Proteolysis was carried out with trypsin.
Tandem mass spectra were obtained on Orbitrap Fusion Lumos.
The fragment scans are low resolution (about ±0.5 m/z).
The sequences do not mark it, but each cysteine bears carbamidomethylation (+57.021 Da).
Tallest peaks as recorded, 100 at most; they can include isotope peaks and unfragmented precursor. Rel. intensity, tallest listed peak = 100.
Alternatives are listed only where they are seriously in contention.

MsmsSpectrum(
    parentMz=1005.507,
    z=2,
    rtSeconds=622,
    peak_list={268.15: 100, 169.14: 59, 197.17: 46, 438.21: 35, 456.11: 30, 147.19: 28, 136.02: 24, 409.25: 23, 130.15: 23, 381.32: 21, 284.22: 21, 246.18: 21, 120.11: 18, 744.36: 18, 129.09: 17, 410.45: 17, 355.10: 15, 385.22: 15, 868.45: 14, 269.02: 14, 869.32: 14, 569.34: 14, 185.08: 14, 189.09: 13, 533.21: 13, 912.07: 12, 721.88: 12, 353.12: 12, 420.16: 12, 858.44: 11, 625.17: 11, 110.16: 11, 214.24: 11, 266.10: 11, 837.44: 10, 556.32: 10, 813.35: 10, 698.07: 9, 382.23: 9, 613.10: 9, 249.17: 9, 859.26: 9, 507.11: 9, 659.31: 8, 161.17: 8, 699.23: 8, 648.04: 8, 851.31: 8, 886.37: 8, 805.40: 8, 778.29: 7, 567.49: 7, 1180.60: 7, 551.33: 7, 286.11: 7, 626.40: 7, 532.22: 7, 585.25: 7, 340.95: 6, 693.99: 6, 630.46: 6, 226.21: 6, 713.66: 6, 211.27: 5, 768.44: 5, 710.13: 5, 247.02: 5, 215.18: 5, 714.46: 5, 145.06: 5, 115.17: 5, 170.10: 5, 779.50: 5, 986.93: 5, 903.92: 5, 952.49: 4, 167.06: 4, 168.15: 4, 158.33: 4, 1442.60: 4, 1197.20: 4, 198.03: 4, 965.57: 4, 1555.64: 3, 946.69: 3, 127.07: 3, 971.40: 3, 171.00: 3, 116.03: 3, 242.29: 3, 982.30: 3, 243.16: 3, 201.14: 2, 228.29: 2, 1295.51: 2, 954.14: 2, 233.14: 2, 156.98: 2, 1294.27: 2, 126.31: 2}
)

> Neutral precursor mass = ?
2008.999 Da, the result of (m/z minus 1.00728) times 2.

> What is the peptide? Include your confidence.
TSPVAIFNGHQNSTFYVK
ID confidence: 99%

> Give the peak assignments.
147.19 [y1]; 246.18 [y2]; 409.25 [y3]; 556.32 [y4]; 744.36 [y6]; 858.44 [y7]; 1180.60 [y10]; 648.04 [y11++]; 189.09 [b2]; 286.11 [b3]; 385.22 [b4]; 456.11 [b5]; 569.34 [b6]; 129.09 [y1-H2O]; 130.15 [y1-NH3]; 268.15 [b3-H2O]; 438.21 [b5-H2O]; 551.33 [b6-H2O]; 161.17 [a2]; 813.35 [b8-NH3 or y14++]; 110.16 [imm. H]; 120.11 [imm. F]; 136.02 [imm. Y]